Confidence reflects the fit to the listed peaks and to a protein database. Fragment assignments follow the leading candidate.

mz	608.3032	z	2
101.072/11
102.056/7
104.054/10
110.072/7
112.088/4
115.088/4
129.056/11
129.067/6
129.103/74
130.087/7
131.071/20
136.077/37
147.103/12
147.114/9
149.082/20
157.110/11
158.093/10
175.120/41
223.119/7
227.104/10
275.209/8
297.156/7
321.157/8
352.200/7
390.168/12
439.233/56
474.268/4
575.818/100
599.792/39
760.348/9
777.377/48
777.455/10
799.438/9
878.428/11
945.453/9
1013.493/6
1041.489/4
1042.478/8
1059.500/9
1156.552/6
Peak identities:
mz,ion
175.120,y1 +R
439.233,y3 +TY
945.453,y7
1059.500,y8 +N
777.377,b6
878.428,b7 +T
1041.489,b8 +Y
157.110,y1-H2O
158.093,y1-NH3
321.157,y2-NH3
1042.478,y8-NH3
760.348,b6-NH3
1013.493,a8
599.792,precursor-NH3++
104.054,immonium M
112.088,immonium R-NH3
136.077,immonium Y
Plausible peptides:
1. RNFMIDTYR, probability 99%
Modified residues: none; Elemental formula: C53H82N16O15S; Monoisotopic mass: 1214.5866 Da; Error: +4.3 ppm; Explained intensity: 47%; Bonds covered: 5 of 8; Observed mass: 1214.592 Da; Order not shown by the fragments: F3-D6

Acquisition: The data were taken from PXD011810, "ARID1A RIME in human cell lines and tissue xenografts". Sample from Homo sapiens. The sample was digested using trypsin. Fragment ions were generated by HCD.